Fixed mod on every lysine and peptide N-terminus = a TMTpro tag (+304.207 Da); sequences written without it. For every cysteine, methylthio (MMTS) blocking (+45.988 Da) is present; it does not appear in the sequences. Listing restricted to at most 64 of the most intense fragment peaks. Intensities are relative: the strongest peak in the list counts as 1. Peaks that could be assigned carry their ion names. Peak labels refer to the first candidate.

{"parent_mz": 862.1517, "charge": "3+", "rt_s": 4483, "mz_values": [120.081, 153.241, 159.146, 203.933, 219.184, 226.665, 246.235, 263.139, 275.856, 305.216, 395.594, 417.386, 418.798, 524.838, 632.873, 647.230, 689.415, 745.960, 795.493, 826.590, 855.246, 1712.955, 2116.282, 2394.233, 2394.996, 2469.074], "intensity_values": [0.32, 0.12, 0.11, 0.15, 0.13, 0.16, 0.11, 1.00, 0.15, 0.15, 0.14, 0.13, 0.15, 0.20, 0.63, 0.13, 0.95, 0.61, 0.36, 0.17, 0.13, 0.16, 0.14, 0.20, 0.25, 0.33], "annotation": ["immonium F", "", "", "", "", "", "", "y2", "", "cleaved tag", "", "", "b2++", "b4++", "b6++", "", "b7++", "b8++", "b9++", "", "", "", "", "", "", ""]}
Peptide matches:
1) VKPDSEILVIENGTAFPF (fairly high, 90%)
PTMs: only the fixed ones
Theoretical neutral mass: 2583.4445 Da
Mass error: -4.4 ppm
Matched intensity: 62%
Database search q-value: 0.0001
From protein: Structural maintenance of chromosomes flexible hinge domain-containing protein 1 (SMCHD1, A6NHR9)
Taxon: Homo sapiens
Measured neutral mass: 2583.433 Da
Residues whose order the peaks leave open: V1-K2, P3-D4, S5-E6, I10-F16, P17-F18

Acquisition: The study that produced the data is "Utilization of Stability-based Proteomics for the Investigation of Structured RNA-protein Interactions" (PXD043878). Derived from Homo sapiens. Recorded for this sample: strain: LNCaP; material: nuclear lysate. Peptides were generated by digestion with trypsin. MS2 spectra: HCD, acquired on Orbitrap Exploris 480.